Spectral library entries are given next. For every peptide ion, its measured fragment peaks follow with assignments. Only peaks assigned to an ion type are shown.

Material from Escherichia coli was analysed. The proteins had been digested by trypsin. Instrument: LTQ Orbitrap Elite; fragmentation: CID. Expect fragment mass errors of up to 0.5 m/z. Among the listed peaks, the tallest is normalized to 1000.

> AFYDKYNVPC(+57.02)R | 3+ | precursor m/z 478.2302
MZ: 190.95, intensity: 421, annotation: a2
MZ: 216.72, intensity: 111, annotation: y3^2
MZ: 218.89, intensity: 357, annotation: b2
MZ: 432.08, intensity: 705, annotation: y3
MZ: 433.00, intensity: 137, annotation: y3 iso1
MZ: 468.90, intensity: 270, annotation: y7^2
MZ: 501.23, intensity: 85, annotation: b8^2
MZ: 607.89, intensity: 1000, annotation: y9^2
MZ: 625.11, intensity: 107, annotation: b5
How sure: 99%